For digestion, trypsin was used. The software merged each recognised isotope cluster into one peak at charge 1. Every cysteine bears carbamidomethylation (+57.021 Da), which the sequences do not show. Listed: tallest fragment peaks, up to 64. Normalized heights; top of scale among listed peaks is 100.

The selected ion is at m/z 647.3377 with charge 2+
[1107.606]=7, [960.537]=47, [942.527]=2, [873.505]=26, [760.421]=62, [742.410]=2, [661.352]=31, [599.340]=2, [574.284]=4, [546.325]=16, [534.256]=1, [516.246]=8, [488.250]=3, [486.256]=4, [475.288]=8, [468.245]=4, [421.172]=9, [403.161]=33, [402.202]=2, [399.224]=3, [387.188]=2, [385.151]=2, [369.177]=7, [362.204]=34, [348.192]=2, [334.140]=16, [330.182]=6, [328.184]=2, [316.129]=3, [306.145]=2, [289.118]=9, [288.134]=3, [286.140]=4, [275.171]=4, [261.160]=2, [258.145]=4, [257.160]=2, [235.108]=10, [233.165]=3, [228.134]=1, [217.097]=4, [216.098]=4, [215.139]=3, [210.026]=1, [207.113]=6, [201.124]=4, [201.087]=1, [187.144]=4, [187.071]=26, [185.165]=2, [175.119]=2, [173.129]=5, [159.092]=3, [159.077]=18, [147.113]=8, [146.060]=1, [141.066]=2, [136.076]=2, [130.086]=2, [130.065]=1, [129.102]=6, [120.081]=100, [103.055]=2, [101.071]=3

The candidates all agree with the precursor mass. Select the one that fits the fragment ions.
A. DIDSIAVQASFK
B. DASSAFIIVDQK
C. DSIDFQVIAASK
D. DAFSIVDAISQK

Answer: D
b and y ion matches: 1 for A, 4 for B, 1 for C and 14 for D.

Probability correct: 99%
Annotation: 101.071 Q immonium, 120.081 F immonium, 129.102 y1-H2O, 130.086 y1-NH3, 147.113 y1, 159.077 a2, 173.129 int. SI-CO, 187.071 b2, 201.124 int. SI, 207.113 int. FS-CO, 216.098 int. SQ, 217.097 int. FS-H2O, 235.108 int. FS, 257.160 y2-H2O, 258.145 y2-NH3, 275.171 y2, 286.140 int. VDA, 306.145 a3, 316.129 b3-H2O, 330.182 int. FSI-H2O, 334.140 b3, 348.192 int. FSI, 362.204 y3, 387.188 int. DAIS, 399.224 int. IVDA, 403.161 b4-H2O, 421.172 b4, 475.288 y4, 516.246 b5-H2O, 534.256 b5, 546.325 y5, 661.352 y6, 742.410 y7-H2O, 760.421 y7, 873.505 y8, 942.527 y9-H2O, 960.537 y9, 1107.606 y10